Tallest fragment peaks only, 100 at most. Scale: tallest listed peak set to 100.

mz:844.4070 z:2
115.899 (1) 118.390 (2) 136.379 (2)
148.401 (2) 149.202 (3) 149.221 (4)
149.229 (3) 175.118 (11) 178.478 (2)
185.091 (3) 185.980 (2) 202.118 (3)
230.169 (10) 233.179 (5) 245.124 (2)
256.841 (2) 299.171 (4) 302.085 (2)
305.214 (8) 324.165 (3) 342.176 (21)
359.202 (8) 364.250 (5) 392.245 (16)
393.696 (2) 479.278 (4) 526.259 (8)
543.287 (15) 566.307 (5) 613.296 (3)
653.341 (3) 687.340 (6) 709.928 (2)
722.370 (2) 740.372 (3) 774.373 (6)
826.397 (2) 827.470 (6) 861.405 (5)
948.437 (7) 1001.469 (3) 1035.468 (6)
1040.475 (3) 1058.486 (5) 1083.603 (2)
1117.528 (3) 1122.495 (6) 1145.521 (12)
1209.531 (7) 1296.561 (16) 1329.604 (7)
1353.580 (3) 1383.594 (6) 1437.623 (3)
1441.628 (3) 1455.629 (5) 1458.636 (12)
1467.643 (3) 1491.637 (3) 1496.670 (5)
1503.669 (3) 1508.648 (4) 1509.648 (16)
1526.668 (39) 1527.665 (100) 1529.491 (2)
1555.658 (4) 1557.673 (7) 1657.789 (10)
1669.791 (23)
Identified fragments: 175.118: y1, 245.124: y2-NH3, 305.214: cleaved tag, 342.176: y3-NH3, 359.202: y3, 364.250: a1, 392.245: b1, 479.278: b2, 526.259: y5-NH3, 543.287: y5, 566.307: b3, 613.296: y6-NH3, 653.341: b4, 687.340: y7, 740.372: b5, 774.373: y8, 861.405: y9, 948.437: y10, 1001.469: b8, 1035.468: y11, 1040.475: b9-H2O, 1058.486: b9, 1117.528: a10, 1122.495: y12, 1145.521: b10, 1209.531: y13, 1296.561: y14, 1329.604: b12
Top candidate: (+304.21)-SSSSSSSSGSPSPSR (confident, 99%)
Formula: C59[13C]7H111N19[15N]2O30 | Calculated mass: 1686.7981 Da | Error: +0.8 ppm | Matched intensity: 39% | Backbone bonds with an ion: 12 of 14 | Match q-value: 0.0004 | Protein: RNA-binding protein with serine-rich domain 1 (Rnps1, Q99M28) | Residues: 114-128 | Order taken from the database: P11-S12, P13-S14

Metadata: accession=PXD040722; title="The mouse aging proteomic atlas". Sample source (organism): Mus musculus. Conditions of this sample: strain: C57BL/6J; genotype: wild type; mixed in run: ages 6, 15, 24 and 30 months. Protein cleavage by trypsin. The instrument in this experiment was Orbitrap Fusion Lumos.